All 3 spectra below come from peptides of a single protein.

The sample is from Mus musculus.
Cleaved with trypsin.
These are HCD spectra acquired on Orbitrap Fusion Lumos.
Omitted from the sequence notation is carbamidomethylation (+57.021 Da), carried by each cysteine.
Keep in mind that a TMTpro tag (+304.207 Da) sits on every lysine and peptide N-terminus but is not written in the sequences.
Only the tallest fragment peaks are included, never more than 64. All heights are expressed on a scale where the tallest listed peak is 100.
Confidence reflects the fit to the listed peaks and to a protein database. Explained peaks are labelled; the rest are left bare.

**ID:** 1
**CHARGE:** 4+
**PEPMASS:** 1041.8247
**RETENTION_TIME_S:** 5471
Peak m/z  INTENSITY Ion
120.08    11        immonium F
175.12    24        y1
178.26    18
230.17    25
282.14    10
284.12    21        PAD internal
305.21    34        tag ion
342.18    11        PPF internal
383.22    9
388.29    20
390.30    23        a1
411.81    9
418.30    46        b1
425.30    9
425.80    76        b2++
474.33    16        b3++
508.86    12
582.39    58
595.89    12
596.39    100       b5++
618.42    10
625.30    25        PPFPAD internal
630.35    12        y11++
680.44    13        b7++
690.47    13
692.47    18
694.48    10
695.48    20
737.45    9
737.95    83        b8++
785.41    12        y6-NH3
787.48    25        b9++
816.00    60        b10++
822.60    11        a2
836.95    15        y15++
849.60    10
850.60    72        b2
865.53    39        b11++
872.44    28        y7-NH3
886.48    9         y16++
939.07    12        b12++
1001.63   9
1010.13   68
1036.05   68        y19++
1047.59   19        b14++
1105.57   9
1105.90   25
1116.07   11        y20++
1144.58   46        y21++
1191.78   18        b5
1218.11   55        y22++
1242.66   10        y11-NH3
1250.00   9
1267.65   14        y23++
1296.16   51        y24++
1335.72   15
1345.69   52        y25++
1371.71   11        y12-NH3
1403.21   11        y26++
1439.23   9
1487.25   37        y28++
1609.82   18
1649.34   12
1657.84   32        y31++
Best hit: LKPPFPADVGVFGCPTTVANVETVAVSPTICRR
Reliability: confident

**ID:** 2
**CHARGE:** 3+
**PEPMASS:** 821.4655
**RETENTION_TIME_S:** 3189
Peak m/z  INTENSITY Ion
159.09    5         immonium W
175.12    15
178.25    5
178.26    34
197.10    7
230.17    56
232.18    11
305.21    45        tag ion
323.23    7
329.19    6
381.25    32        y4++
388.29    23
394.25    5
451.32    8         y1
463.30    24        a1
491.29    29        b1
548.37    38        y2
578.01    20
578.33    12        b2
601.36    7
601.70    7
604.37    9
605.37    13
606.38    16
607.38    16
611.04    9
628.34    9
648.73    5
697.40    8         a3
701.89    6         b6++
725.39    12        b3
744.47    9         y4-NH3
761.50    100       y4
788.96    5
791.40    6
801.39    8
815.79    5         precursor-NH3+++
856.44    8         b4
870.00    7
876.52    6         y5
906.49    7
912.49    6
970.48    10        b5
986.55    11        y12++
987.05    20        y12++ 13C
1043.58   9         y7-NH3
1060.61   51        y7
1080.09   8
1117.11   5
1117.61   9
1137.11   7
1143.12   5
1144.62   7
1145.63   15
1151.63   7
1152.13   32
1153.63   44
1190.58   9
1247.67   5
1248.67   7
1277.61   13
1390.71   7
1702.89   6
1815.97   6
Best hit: WSFMNKPSDGRPK
Reliability: confident

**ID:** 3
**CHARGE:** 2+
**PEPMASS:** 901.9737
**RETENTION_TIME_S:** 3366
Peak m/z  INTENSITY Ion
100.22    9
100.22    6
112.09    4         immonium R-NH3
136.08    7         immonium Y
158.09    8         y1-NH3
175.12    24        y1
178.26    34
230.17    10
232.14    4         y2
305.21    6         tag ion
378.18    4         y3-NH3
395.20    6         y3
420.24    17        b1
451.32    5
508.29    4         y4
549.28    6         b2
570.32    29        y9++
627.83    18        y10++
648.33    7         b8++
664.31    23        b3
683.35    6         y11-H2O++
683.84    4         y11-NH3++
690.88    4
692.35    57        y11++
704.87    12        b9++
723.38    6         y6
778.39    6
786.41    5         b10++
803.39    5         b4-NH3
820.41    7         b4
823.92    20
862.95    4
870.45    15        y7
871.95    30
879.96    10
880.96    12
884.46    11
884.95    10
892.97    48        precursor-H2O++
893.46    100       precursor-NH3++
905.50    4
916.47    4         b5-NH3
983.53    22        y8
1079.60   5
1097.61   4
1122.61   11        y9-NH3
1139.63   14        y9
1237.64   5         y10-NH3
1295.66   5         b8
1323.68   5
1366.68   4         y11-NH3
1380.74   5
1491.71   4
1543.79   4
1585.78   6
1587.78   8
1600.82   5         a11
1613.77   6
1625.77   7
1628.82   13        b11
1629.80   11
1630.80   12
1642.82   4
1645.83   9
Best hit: DEDRIFTNLYGR
Reliability: confident

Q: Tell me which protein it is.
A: NADH dehydrogenase [ubiquinone] flavoprotein 1, mitochondrial (Ndufv1, Q91YT0).

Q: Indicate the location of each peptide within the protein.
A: DEDRIFTNLYGR (37-48), WSFMNKPSDGRPK (99-111), LKPPFPADVGVFGCPTTVANVETVAVSPTICRR (225-257).

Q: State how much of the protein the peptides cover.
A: 58 of 464 residues (12%).